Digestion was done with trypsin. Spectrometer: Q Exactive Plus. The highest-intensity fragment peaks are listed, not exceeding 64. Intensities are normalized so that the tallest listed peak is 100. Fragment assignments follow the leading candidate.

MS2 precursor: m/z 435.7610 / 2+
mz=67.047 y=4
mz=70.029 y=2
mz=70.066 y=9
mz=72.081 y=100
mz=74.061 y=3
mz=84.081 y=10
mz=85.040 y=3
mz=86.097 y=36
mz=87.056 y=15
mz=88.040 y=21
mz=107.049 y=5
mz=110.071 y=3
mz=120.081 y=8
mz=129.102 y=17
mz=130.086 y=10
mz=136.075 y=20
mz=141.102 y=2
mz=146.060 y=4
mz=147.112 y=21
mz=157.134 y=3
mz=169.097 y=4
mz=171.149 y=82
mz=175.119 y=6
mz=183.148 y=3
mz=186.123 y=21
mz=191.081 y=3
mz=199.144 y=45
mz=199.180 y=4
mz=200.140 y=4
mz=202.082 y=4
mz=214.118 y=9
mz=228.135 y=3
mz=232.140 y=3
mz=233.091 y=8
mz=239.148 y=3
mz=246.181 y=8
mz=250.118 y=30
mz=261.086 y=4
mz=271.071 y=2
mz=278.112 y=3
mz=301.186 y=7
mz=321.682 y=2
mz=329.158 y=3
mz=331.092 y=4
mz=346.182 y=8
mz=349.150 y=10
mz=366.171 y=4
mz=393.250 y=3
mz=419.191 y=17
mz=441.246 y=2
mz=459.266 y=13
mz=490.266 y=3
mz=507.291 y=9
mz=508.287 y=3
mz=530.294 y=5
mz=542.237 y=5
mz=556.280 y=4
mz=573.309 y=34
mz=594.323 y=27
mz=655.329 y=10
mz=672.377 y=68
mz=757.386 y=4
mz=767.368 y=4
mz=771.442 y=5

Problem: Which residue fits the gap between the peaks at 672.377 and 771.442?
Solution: Delta = 99.065; match: valine (V) (residue mass 99.068).

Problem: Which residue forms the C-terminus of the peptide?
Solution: R, that is, arginine.

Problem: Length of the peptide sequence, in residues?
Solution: 8 residues.

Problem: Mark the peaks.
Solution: 175.12 [y1 +R]; 232.14 [y2 +G]; 346.18 [y3 +N]; 459.27 [y4 +L]; 573.31 [y5 +N]; 672.38 [y6 +V]; 771.44 [y7 +V]; 199.14 [b2 +VV]; 329.16 [y3-NH3]; 556.28 [y5-NH3]; 171.15 [a2]; 186.12 [int(VN-CO)]; 200.14 [int(NL-CO)]; 214.12 [int(VN)]; 228.14 [int(NL)]; 441.25 [int(VNLN)]; 72.08 [immonium V]; 86.10 [immonium L/I]; 87.06 [immonium N]

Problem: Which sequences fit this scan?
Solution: VVVNLNGR 99%

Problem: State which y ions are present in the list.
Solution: y1, y2, y3, y4, y5, y6 and y7.